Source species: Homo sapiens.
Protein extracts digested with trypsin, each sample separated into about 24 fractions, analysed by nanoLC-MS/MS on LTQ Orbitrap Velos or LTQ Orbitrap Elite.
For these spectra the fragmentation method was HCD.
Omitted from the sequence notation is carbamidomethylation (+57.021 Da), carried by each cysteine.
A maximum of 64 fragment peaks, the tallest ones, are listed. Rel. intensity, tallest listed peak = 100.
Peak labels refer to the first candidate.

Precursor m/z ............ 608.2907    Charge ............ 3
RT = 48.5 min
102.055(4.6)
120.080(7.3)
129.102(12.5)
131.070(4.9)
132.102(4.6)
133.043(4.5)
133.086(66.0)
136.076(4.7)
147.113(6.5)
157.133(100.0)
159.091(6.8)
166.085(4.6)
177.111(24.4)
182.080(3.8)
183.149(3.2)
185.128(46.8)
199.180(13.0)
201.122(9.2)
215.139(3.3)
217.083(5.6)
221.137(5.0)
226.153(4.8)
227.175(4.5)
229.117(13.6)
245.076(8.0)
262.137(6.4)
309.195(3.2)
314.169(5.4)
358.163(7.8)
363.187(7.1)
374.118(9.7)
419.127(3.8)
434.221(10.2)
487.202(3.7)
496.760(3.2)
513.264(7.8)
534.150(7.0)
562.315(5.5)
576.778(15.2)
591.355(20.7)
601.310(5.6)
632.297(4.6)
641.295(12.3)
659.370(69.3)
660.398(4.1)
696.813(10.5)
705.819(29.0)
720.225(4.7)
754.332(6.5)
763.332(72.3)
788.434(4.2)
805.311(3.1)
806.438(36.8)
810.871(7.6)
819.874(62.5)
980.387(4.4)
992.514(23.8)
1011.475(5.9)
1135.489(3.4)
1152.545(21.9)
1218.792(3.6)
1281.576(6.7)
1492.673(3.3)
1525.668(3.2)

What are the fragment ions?
* 102.055 = immonium E
* 120.080 = immonium F
* 129.102 = y1-H2O
* 133.043 = immonium C(cam)
* 147.113 = y1
* 157.133 = a2
* 159.091 = immonium W
* 185.128 = b2
* 199.180 = LL-CO internal
* 201.122 = LD-CO internal
* 217.083 = TD internal
* 226.153 = PK internal
* 227.175 = LL internal
* 229.117 = LD internal
* 245.076 = DE internal
* 262.137 = y2
* 363.187 = y3
* 374.118 = DEE internal
* 434.221 = y4
* 487.202 = LDEE internal
* 496.760 = y8^2+
* 513.264 = PKATD internal
* 534.150 = DEEC internal
* 562.315 = y5
* 576.778 = y9^2+
* 632.297 = y10-H2O^2+
* 641.295 = y10^2+
* 659.370 = y6
* 696.813 = y11-H2O^2+
* 705.819 = y11^2+
* 754.332 = y12-H2O^2+
* 763.332 = y12^2+
* 788.434 = y7-H2O
* 806.438 = y7
* 810.871 = y13-H2O^2+
* 819.874 = y13^2+
* 992.514 = y8
* 1152.545 = y9
* 1281.576 = y10
* 1525.668 = y12

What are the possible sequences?
ALLDEECWFPKATDK
Reliability: 99%

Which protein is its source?
Myosin-10 (MYH10, P35580), residues 533 to 547; number of other genes with the same peptide: 3.

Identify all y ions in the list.
y1, y2, y3, y4, y5, y6, y7, y8, y9, y10, y11, y12 and y13.

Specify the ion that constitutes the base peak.
m/z 157.133 represents a2, namely the first 2 residues (AL), charge 1+, minus CO.